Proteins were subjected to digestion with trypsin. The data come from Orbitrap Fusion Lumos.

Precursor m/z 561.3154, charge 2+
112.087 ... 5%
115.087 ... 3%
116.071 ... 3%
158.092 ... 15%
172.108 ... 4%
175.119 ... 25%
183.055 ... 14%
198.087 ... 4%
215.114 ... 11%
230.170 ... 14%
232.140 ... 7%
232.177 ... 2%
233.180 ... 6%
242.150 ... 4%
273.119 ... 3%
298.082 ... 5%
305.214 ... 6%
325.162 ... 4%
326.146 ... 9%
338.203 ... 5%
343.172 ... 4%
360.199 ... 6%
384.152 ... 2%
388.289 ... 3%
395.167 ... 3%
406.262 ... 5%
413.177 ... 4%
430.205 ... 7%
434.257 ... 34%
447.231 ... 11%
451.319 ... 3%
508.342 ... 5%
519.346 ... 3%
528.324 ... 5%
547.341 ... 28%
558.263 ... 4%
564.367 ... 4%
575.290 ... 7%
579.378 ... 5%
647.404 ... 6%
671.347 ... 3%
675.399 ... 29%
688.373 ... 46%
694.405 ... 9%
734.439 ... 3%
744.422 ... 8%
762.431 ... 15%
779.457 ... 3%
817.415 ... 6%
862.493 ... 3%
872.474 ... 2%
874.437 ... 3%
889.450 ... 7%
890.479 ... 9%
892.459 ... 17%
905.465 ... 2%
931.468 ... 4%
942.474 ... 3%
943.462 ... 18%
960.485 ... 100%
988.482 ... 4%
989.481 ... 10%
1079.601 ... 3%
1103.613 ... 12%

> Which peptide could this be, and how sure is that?
[+304.2071]-ELQSQGR
Assignment confidence: almost certain

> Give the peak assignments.
y6+ = 688.373, b1+ = 434.257, b3+ = 675.399, b2+ = 547.341, y1+ = 175.119, b4+ = 762.431, y1-NH3+ = 158.092, y2-NH3+ = 215.114, y4+ = 447.231, b4-H2O+ = 744.422, y5+ = 575.290, y2+ = 232.140, y4-NH3+ = 430.205, y3+ = 360.199, cleaved tag = 305.214, a3+ = 647.404, R-NH3 immonium = 112.087, a1+ = 406.262, y5-NH3+ = 558.263, y3-NH3+ = 343.172, LQ internal = 242.150, y6-NH3+ = 671.347, a2+ = 519.346, a4+ = 734.439, SQG internal = 273.119, b5-H2O+ = 872.474

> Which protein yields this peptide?
Xaa-Pro aminopeptidase 1 (Xpnpep1, Q6P1B1), residues 599 to 605.